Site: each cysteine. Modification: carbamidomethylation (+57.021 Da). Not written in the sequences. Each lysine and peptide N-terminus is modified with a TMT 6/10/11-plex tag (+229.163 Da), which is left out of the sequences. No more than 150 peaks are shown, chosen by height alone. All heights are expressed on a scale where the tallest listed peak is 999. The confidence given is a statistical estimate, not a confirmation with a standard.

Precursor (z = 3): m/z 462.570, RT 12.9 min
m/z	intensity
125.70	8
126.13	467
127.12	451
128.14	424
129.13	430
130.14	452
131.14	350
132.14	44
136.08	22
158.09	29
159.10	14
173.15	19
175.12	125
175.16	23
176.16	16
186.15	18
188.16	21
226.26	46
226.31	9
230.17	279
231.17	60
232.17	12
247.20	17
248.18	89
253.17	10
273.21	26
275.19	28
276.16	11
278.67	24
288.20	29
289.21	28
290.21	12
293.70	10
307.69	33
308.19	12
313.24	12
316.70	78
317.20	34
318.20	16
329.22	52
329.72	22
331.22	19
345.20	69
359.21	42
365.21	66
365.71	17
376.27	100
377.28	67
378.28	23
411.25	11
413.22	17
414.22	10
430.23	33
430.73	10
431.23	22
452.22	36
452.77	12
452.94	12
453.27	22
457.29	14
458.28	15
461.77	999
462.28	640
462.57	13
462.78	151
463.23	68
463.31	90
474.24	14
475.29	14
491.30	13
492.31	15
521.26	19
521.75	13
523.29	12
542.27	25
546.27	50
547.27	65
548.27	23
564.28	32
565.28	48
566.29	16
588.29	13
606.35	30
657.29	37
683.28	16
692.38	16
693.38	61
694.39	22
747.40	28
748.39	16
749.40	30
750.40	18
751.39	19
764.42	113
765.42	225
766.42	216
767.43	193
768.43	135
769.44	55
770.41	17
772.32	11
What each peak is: 126.13 [tag reporter], 127.12 [tag reporter], 128.14 [tag reporter], 129.13 [tag reporter], 130.14 [tag reporter], 131.14 [tag reporter], 132.14 [tag reporter 13C], 158.09 [y1-NH3], 175.12 [y1], 230.17 [whole tag], 231.17 [whole tag 13C], 276.16 [y2], 307.69 [b3++], 308.19 [b3++ 13C], 345.20 [b1], 365.21 [b4++], 365.71 [b4++ 13C], 413.22 [y3], 414.22 [b5-NH3++], 458.28 [b2], 462.57 [p+++], 521.26 [y8++], 542.27 [y4], 657.29 [y5], 772.32 [y6]
Peptide: DLRN(deam)DEHTR (99%)
Modified residues: deamidation on N4; Molecular formula: C53[13C]4H93N18[15N]O21; Monoisotopic mass: 1384.6898 Da; Intensity explained: 43%; Protein's organism: Homo sapiens; Neutral mass: 1384.688 Da; Order not fixed by the main ion series: none

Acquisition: This one is from Homo sapiens. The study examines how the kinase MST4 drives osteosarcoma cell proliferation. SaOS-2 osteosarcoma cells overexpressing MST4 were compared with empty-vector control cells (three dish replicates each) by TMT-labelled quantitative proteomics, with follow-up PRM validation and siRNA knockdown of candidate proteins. Sample conditions: strain: SaOS-2; material: osteosarcoma cells; tmt mix: MST4 overexpression and empty vector control, three replicates each. Proteolysis: trypsin. Which instrument and fragmentation? Orbitrap Fusion and HCD.